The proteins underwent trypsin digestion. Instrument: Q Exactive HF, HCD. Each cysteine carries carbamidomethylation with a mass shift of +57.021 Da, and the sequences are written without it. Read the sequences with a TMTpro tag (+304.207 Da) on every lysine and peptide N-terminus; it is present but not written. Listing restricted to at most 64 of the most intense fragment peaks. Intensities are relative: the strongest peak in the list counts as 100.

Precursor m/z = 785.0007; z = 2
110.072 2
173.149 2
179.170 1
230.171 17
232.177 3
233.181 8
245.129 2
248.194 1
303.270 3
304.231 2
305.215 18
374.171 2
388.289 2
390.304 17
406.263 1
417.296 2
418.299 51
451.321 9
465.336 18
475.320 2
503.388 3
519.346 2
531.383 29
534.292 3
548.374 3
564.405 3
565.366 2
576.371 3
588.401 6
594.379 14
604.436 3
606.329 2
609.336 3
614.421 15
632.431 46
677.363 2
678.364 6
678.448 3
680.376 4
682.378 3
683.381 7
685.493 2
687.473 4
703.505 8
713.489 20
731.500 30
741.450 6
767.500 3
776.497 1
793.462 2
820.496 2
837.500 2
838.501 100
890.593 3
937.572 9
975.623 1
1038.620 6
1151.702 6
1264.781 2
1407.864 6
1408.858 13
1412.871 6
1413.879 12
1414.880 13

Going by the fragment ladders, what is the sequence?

With a charge of 2+, the precursor at m/z 785.0007 amounts to 1567.987 Da as a neutral molecule.

y series, C-terminal residue first, counted from water plus a proton (19.018):
y1 451.321: +432.303 = K(+304.21)
y2 594.379: +143.058 = E(+14.02)
y3 741.450: +147.071 = F
y4 838.501: +97.051 = P
y5 937.572: +99.071 = V
y6 1038.620: +101.048 = T
y7 1151.702: +113.082 = L/I
Interval from the last y ion to the full peptide (MH+): 417.29 = L/I with the terminal +304.21

With a proton (1.007) as the starting point, the b ladder from the N-terminus reads:
b1 418.299: +417.292 = L/I with the terminal +304.21
b2 531.383: +113.084 = L/I
b3 632.431: +101.048 = T
b4 731.500: +99.069 = V
b6 975.623: +244.123 = tentatively F + P, or L/I + M, order unknown
Taking water and the last b ion from MH+ leaves 575.36 = a stretch of undetermined residues

The sequence assigned to this spectrum is LLTVPFE[+14.0157]K, and its computed mass is 1567.983 Da. Caveat: nothing in these steps tells L from I.

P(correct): 90%
Peak assignments: 451.321 = y1 +K; 594.379 = y2 +E[+14.0157]; 741.450 = y3 +F; 838.501 = y4 +P; 937.572 = y5 +V; 1038.620 = y6 +T; 1151.702 = y7 +L; 418.299 = b1 +L; 531.383 = b2 +L; 632.431 = b3 +T; 731.500 = b4 +V; 975.623 = b6 +PF; 576.371 = y2-H2O; 820.496 = y4-H2O; 614.421 = b3-H2O; 713.489 = b4-H2O; 390.304 = a1; 503.388 = a2; 604.436 = a3; 703.505 = a4; 245.129 = int. PF; 305.215 = intact tag